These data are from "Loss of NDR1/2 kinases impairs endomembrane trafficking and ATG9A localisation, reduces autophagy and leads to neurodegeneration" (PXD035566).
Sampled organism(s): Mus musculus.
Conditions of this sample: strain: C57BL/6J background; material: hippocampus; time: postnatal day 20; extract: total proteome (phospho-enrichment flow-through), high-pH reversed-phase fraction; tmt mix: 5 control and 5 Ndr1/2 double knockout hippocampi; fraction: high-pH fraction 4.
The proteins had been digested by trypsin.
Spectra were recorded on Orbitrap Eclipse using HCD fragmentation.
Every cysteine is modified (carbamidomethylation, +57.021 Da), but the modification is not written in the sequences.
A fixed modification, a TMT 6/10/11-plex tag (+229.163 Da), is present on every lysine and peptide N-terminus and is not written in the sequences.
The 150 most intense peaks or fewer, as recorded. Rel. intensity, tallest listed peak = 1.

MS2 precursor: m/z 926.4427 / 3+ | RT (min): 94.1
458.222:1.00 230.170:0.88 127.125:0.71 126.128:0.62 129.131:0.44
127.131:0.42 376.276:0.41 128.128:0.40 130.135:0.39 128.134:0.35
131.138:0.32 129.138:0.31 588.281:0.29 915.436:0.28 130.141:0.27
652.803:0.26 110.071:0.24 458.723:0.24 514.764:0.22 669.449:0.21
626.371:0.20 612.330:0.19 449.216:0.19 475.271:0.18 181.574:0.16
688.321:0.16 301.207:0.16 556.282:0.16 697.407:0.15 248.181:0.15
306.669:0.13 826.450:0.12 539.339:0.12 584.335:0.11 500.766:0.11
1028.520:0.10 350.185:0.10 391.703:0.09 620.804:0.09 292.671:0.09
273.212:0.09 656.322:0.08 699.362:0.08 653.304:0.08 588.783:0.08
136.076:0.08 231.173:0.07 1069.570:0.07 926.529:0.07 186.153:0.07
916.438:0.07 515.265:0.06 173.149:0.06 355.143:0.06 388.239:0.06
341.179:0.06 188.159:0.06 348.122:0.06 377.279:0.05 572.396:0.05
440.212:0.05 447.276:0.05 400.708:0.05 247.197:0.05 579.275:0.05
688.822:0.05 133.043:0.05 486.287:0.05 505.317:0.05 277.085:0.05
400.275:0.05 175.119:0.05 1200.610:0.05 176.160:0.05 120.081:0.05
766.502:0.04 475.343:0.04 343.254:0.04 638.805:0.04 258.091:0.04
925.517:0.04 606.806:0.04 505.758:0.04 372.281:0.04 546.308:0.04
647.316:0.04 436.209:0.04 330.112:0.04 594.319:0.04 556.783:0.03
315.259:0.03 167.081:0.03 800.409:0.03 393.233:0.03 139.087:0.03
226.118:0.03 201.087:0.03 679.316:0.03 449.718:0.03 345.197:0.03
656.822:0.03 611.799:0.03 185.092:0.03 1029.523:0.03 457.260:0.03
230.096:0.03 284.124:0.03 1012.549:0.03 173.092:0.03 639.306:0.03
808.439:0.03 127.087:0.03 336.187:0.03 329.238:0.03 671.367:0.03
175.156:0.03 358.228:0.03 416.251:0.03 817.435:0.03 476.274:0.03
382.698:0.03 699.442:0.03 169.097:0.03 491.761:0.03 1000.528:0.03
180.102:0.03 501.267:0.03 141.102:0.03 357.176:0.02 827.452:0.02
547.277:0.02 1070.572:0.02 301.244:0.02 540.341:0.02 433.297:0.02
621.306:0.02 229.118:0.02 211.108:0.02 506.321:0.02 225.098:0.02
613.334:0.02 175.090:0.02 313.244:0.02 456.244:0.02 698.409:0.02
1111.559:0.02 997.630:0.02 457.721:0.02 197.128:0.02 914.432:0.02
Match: ASSHSTDLM[+15.9949]EAMAMGSVEASYK - high
Modifications: oxidation on M9
Formula: C110[13C]8H191N27[15N]2O41S3
Calculated mass: 2776.3123 Da
Precursor error: -2.2 ppm
Share of listed intensity explained: 78%
Bond coverage: 19 of 21
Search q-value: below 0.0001
Neutral mass: 2776.306 Da
Order taken from the database: M12-A13, S16-V17
Peak labels:
458.222 b7++
230.170 tag ion
127.125 tag reporter
126.128 tag reporter
129.131 tag reporter
127.131 tag reporter
376.276 y1+
128.128 tag reporter
130.135 tag reporter
128.134 tag reporter
131.138 tag reporter
129.138 tag reporter
588.281 b9++
915.436 b7+
130.141 tag reporter
652.803 b10++
110.071 imm(H)
458.723 b7++ M+1
514.764 b8++
626.371 y3+
612.330 b4+
449.216 b7-H2O++
475.271 b3+
688.321 b11++
301.207 b1+
697.407 y4+
306.669 b4++
826.450 y5+
539.339 y2+
584.335 a4+
1028.520 b8+
350.185 b5++
391.703 b6-H2O++
273.212 a1+
699.362 b5+
653.304 b10++ M+1
588.783 b9++ M+1
136.076 imm(Y)
231.173 tag ion M+1
1069.570 y8+
916.438 b7+ M+1
515.265 b8++ M+1
388.239 b2+
341.179 b5-H2O++
348.122 internal-M[+15.9949]EA
377.279 y1+ M+1
447.276 a3+
400.708 b6++
579.275 b9-H2O++
688.822 b11++ M+1
277.085 internal-M[+15.9949]E
1200.610 y9+
505.758 b8-H2O++
330.112 internal-M[+15.9949]EA-H2O
594.319 b4-H2O+
800.409 b6+
201.087 internal-EA
679.316 b11-H2O++
449.718 b7-H2O++ M+1
1029.523 b8+ M+1
457.260 b3-H2O+
1012.549 y7+
173.092 internal-EA-CO
808.439 y5-H2O+
671.367 a5+
476.274 b3+ M+1
1000.528 a8+
827.452 y5+ M+1
1070.572 y8+ M+1
540.341 y2+ M+1
229.118 internal-DL
225.098 internal-SH
613.334 b4+ M+1
698.409 y4+ M+1
1111.559 b9-CH4SO+